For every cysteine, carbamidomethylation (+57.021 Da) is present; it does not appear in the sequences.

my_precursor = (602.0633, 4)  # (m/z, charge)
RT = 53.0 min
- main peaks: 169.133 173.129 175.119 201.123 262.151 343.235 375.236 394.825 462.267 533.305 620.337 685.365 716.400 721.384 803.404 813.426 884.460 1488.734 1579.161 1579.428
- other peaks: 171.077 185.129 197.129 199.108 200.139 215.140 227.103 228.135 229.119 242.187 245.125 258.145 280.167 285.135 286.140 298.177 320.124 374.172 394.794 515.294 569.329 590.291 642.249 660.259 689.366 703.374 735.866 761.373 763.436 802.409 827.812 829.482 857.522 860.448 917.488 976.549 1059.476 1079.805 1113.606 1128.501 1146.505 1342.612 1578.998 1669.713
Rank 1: KLTPEFIFHCQSPVTSASLSR, 99%
Formula: C107H169N29O32S; Precursor mass error: +1.3 ppm; Share of listed intensity explained: 65%; Residues the ladder does not order: K1-L2, P4-E5, C10-S12, P13-V14
Peak labels: y1 = 175.119 | y2 = 262.151 | y3 = 375.236 | y4 = 462.267 | y5 = 533.305 | y6 = 620.337 | y7 = 721.384 | b2 = 242.187 | b3 = 343.235 | b5 = 569.329 | b6 = 716.400 | b7 = 829.482 | b8 = 976.549 | b9 = 1113.606 | b12 = 1488.734 | y2-NH3 = 245.125 | y5-H2O = 515.294 | y7-H2O = 703.374 | b12-H2O²⁺ = 735.866 | internal-PV-CO = 169.133 | internal-VT-CO = 173.129 | internal-PV = 197.129 | internal-TP = 199.108 | internal-VT = 201.123 | internal-LT = 215.140 | internal-PE = 227.103 | internal-PVT-H2O = 280.167 | internal-FH = 285.135 | internal-PVT = 298.177 | internal-PEF = 374.172

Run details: Taxon: Schistosoma mansoni. Sample details: material: esophageal fragment; time: adult, 45 days after mouse infection. Digest: trypsin.